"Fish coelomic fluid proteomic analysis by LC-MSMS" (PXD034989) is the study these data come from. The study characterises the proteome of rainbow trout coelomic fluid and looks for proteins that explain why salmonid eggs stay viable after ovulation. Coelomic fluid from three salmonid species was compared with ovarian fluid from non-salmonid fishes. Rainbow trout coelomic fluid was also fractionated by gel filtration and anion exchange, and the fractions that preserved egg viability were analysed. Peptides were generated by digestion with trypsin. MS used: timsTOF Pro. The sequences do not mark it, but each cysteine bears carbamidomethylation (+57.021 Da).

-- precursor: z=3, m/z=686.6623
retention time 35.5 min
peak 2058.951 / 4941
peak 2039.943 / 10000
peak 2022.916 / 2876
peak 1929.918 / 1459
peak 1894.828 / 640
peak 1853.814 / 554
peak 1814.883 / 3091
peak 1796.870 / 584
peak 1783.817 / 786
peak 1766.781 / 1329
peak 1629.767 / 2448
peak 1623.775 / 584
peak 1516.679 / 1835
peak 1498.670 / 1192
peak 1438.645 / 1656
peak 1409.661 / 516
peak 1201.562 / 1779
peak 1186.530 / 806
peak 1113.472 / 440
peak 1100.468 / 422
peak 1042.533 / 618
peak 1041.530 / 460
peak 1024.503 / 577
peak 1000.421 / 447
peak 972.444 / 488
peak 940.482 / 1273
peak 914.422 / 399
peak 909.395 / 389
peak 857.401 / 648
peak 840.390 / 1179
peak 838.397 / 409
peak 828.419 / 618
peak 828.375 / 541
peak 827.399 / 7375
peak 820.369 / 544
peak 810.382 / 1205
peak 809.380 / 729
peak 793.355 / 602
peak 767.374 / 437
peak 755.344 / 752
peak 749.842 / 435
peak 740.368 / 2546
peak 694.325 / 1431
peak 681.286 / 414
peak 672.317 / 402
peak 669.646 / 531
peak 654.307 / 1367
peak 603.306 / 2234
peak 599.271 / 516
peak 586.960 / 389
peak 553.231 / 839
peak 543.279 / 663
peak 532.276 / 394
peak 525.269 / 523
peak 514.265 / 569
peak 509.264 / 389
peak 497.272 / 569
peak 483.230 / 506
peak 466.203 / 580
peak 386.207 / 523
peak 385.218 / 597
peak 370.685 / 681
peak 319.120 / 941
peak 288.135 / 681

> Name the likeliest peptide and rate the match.
  QDGKIEWCTISHAEQQK (0.99)

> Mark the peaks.
370.685 -> y6^2+, 385.218 -> y3-18, 386.207 -> y3-17, 466.203 -> int HAEQ, 514.265 -> y4-18, 525.269 -> b5-17, 532.276 -> y4, 603.306 -> y5, 654.307 -> b6-17, 694.325 -> y11^2+, 740.368 -> y6, 749.842 -> y12-18^2+, 755.344 -> b13-17^2+, 809.380 -> y7-18, 810.382 -> y7-17, 827.399 -> y7, 828.375 -> b14^2+, 840.390 -> b7-17, 940.482 -> y8, 1000.421 -> b8-17, 1024.503 -> y9-17, 1041.530 -> y9, 1100.468 -> b9-18, 1201.562 -> y10, 1438.645 -> b12-17, 1498.670 -> y12-18, 1516.679 -> y12, 1629.767 -> y13, 1766.781 -> b15-17, 1783.817 -> b15, 1796.870 -> y15-18, 1814.883 -> y15, 1894.828 -> b16-17, 1929.918 -> y16

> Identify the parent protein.
Transferrin (I6QMY2, Carassius auratus), residues 86 to 102; the same sequence is also encoded elsewhere (other genes: 22).

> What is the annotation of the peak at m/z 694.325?
The peak at m/z 694.325 is assigned to y11^2+, which represents the last 11 residues (WCTISHAEQQK), charge 2+.